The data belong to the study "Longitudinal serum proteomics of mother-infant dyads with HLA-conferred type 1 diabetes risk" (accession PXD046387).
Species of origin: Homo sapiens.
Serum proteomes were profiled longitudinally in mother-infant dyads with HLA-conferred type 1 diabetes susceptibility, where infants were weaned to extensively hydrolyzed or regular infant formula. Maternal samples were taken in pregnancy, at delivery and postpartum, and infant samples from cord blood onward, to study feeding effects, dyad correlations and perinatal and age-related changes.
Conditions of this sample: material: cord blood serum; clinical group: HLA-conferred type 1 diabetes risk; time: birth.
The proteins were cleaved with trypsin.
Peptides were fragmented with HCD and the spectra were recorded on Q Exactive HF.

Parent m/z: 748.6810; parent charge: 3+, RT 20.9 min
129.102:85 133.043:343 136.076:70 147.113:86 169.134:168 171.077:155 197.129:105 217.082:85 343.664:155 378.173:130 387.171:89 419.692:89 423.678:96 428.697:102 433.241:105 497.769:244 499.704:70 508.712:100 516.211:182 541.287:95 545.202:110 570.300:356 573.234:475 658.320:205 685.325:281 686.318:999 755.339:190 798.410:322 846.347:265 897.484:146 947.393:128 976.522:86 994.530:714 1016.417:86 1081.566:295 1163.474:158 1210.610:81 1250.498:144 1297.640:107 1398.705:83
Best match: M[Oxidation]S[Dehydrated]AVEGIC[Carbamidomethyl]TSESPVIDHQGTK, probability 60%; alternatively M[Oxidation]SAVE[Dehydrated]GIC[Carbamidomethyl]TSESPVIDHQGTK, probability 25%; alternatively something unlisted, probability 15%
Source protein: Complement C5 (C5, P01031)
Species: Homo sapiens
Peak identities under the best match: 129.10 y1-H2O, 133.04 imm C(cam), 147.11 y1, 169.13 internal PV-CO, 197.13 internal PV, 217.08 internal SE, 387.17 b4, 433.24 y4, 497.77 y9^2, 516.21 b5, 541.29 y10^2, 570.30 y5, 573.23 b6, 658.32 a7, 685.33 y6, 686.32 b7, 798.41 y7, 846.35 b8, 897.48 y8, 947.39 b9, 976.52 y9-H2O, 994.53 y9, 1016.42 b10-H2O, 1081.57 y10, 1163.47 b11, 1210.61 y11, 1250.50 b12, 1297.64 y12, 1398.71 y13